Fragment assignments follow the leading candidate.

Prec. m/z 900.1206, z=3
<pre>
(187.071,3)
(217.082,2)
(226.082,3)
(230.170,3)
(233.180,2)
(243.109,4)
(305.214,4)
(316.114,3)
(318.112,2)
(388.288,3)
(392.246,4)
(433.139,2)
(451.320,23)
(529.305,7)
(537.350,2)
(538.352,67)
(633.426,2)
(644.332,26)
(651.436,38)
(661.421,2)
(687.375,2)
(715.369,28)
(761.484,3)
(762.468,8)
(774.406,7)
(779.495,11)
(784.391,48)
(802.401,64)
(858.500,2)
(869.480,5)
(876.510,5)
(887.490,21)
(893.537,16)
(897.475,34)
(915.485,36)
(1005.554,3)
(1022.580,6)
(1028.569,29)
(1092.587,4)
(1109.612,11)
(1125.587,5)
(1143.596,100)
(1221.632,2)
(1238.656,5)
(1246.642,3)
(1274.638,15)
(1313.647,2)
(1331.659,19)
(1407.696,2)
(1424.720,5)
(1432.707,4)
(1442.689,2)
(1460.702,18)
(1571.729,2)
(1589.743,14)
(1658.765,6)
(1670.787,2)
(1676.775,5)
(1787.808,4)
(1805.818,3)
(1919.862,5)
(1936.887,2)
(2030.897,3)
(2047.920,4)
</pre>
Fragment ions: 187.071 is N(+0.98)A internal | 217.082 is ES internal | 243.109 is NQ internal | 305.214 is cleaved tag | 316.114 is GEE internal | 318.112 is MGE internal | 392.246 is b1 | 433.139 is DMGE internal | 451.320 is y1 | 529.305 is b2 | 538.352 is y2 | 633.426 is y3-H2O | 644.332 is b3 | 651.436 is y3 | 687.375 is a4 | 715.369 is b4 | 761.484 is y4-H2O | 762.468 is y4-NH3 | 774.406 is a5 | 779.495 is y4 | 784.391 is b5-H2O | 802.401 is b5 | 876.510 is y5-NH3 | 887.490 is a6 | 893.537 is y5 | 897.475 is b6-H2O | 915.485 is b6 | 1005.554 is y6-NH3 | 1022.580 is y6 | 1028.569 is b7 | 1092.587 is y7-NH3 | 1109.612 is y7 | 1125.587 is b8-H2O | 1143.596 is b8 | 1221.632 is y8-NH3 | 1238.656 is y8 | 1246.642 is a9 | 1274.638 is b9 | 1313.647 is b10-H2O | 1331.659 is b10 | 1407.696 is y10-NH3 | 1424.720 is y10 | 1432.707 is a11 | 1442.689 is b11-H2O | 1460.702 is b11 | 1571.729 is b12-H2O | 1589.743 is b12 | 1658.765 is b13-H2O | 1670.787 is y12 | 1676.775 is b13 | 1787.808 is b14-H2O | 1805.818 is b14 | 1919.862 is b15 | 2030.897 is b16-NH3 | 2047.920 is b16
Assignment: (+304.21)-SHN(+0.98)ASIIDMGEESENQLSK(+304.21) (0.99)
Modified residues: a TMTpro tag on the N-terminus, deamidation on N3 and a TMTpro tag on K19 | Calculated mass: 2697.3413 Da | Precursor error: -0.5 ppm | Share of listed intensity explained: 97% | Source protein: Calcium-dependent secretion activator 1 (Cadps, Q62717) | Position in protein: 371-389 | Species: Rattus norvegicus | Order not shown by the fragments: none

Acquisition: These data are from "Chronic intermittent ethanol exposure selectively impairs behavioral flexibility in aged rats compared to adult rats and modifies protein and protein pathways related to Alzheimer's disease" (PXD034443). Taxonomy: Rattus norvegicus. Conditions of this sample: material: hippocampus; time: aged (70 weeks old at start); tmt mix: ethanol gavage and water gavage rats; fraction: 13. Cleaved with trypsin. Instrument: Q Exactive HF.